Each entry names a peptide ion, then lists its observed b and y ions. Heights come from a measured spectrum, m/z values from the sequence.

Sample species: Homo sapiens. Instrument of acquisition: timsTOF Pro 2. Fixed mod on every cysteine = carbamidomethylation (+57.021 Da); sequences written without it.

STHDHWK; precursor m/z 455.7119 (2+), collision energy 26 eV
326.146=621 <b3>
441.173=651 <b4>
470.251=429 <y3>
578.232=666 <b5>
585.278=999 <y4>
722.337=740 <y5>

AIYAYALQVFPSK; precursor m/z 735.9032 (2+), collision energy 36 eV
331.198=999 <y3>
348.192=470 <b3>
419.229=565 <b4>
478.266=729 <y4>
577.334=476 <y5>
582.292=544 <b5>
653.329=322 <b6>
705.393=423 <y6>
818.477=248 <y7>
889.514=423 <y8>
993.540=238 <b9>
1052.578=380 <y9>
1123.615=518 <y10>
1286.678=328 <y11>

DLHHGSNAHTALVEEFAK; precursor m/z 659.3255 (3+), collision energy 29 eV
366.177=999 <b3>
485.218=993 <b9^2+>
494.261=367 <y4>
503.236=576 <b4>
535.742=392 <b10^2+>
571.260=929 <b11^2+>
572.803=721 <y10^2+>
623.304=430 <y5>
722.372=689 <y6>
737.370=626 <y14^2+>
761.333=348 <b7>
805.900=917 <y15^2+>
806.379=879 <b15^2+>
832.370=443 <b8>
835.456=645 <y7>
906.493=487 <y8>
1007.541=576 <y9>

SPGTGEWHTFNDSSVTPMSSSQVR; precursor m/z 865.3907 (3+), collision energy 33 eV
446.221=999 <y8^2+>
496.745=879 <y9^2+>
633.311=892 <y12^2+>
663.342=362 <y6>
665.278=496 <b12^2+>
752.310=537 <b14^2+>
794.383=764 <y7>
801.845=704 <b15^2+>
852.363=375 <b8>
852.368=811 <b16^2+>
891.435=791 <y8>
992.483=523 <y9>
1091.551=309 <y10>
1178.583=375 <y11>
1214.522=148 <b11>
1265.615=194 <y12>
1602.682=362 <b15>

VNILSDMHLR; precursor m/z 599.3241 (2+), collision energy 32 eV
425.262=920 <y3>
556.302=831 <y4>
671.329=505 <y5>
758.361=999 <y6>
871.445=707 <y7>
910.445=954 <b8>
984.530=808 <y8>

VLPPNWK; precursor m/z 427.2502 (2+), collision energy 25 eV
333.192=437 <y2>
447.235=739 <y3>
544.288=949 <y4>
641.341=999 <y5>
754.425=403 <y6>

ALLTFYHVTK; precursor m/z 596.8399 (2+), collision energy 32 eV
248.160=806 <y2>
347.229=354 <y3>
399.260=58 <b4>
484.288=580 <y4>
647.351=780 <y5>
794.420=470 <y6>
846.451=702 <b7>
895.467=999 <y7>
945.519=574 <b8>
1008.551=748 <y8>

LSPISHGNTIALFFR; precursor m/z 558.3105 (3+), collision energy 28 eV
469.256=349 <y3>
491.279=260 <y8^2+>
582.340=260 <y4>
631.836=387 <y11^2+>
653.377=589 <y5>
736.904=999 <y13^2+>
766.461=333 <y6>
780.420=500 <y14^2+>
867.509=287 <y7>
907.463=368 <b9>
1020.547=178 <b10>
1038.573=93 <y9>